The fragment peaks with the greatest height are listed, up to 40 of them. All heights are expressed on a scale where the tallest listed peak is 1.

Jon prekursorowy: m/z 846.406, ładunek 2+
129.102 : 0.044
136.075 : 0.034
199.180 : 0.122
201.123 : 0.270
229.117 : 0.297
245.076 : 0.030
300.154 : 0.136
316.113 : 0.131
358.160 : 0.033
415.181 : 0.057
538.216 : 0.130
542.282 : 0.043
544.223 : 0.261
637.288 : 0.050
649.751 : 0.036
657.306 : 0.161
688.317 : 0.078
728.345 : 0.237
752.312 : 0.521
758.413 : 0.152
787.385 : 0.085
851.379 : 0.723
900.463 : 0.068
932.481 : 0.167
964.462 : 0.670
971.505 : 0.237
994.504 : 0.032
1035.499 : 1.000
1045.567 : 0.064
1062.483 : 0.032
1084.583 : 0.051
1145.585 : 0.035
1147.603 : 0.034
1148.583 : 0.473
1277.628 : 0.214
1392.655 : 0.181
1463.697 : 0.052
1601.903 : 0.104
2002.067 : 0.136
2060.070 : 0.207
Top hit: DLADELALVDVM[+15.9949]EDK [very strong, 99%]
Explained intensity: 84% | Cleavages seen: 10 of 14 | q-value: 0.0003 | Source protein: L-lactate dehydrogenase A chain (Ldha, P06151) | Position in protein: 43-57 | Taxon: Mus musculus | Observed mass: 1690.797 Da | Order taken from the database: D1-L2, M12-K15
Ions assigned:
129.102 : 0.044 <y1-H2O>
136.075 : 0.034 <none>
199.180 : 0.122 <none>
201.123 : 0.270 <a2>
229.117 : 0.297 <b2>
245.076 : 0.030 <int. DE>
300.154 : 0.136 <b3>
316.113 : 0.131 <int. ADE>
358.160 : 0.033 <int. DEL>
415.181 : 0.057 <b4>
538.216 : 0.130 <y4>
542.282 : 0.043 <none>
544.223 : 0.261 <b5>
637.288 : 0.050 <y5>
649.751 : 0.036 <none>
657.306 : 0.161 <b6>
688.317 : 0.078 <y12-NH3++>
728.345 : 0.237 <b7>
752.312 : 0.521 <y6>
758.413 : 0.152 <none>
787.385 : 0.085 <y7-CH4SO>
851.379 : 0.723 <y7>
900.463 : 0.068 <y8-CH4SO>
932.481 : 0.167 <none>
964.462 : 0.670 <y8>
971.505 : 0.237 <y9-CH4SO>
994.504 : 0.032 <none>
1035.499 : 1.000 <y9>
1045.567 : 0.064 <none>
1062.483 : 0.032 <none>
1084.583 : 0.051 <y10-CH4SO>
1145.585 : 0.035 <none>
1147.603 : 0.034 <none>
1148.583 : 0.473 <y10>
1277.628 : 0.214 <y11>
1392.655 : 0.181 <y12>
1463.697 : 0.052 <y13>
1601.903 : 0.104 <none>
2002.067 : 0.136 <none>
2060.070 : 0.207 <none>

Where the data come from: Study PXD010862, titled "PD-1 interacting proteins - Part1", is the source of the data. Organism(s): Mus musculus. Sample details: material: CD4+ effector T cells; extract: Strep-Tactin affinity purification of PD-1 complexes. The proteins were cleaved with trypsin. Spectra from Orbitrap Fusion Lumos. The peak lists were processed by MaxQuant, which moves fragments of known charge to their 1+ m/z.